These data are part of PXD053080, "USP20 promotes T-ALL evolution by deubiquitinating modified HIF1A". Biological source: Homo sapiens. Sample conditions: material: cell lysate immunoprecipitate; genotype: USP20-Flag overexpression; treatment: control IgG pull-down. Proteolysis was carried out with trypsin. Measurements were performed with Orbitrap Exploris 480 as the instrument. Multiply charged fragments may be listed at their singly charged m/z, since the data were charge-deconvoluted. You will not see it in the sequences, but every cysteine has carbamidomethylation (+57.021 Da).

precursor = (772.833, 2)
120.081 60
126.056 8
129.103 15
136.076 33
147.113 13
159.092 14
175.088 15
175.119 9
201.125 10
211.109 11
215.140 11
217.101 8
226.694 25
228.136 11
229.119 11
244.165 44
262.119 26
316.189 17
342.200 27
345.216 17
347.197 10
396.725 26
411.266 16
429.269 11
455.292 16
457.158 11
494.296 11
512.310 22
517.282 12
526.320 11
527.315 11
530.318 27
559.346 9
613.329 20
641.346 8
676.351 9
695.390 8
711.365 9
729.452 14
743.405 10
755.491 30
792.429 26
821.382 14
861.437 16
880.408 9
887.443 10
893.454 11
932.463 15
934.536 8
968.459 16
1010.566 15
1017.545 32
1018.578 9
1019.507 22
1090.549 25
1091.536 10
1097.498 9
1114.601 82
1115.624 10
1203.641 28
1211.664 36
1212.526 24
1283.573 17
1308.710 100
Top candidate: FNADEFEDMVAEK, probability 90%
Elemental formula: C67H97N15O25S
Intensity explained: 17%
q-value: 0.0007
Source protein: Large ribosomal subunit protein uL16 (RPL10, P27635)
What each peak is:
m/z 147.113: y1+ +K
m/z 347.197: y3+ +AE
m/z 821.382: y7+
m/z 968.459: y8+ +F
m/z 1097.498: y9+ +E
m/z 1212.526: y10+ +D
m/z 1283.573: y11+ +A
m/z 262.119: b2+ +FN
m/z 129.103: y1-H2O+
m/z 120.081: immonium F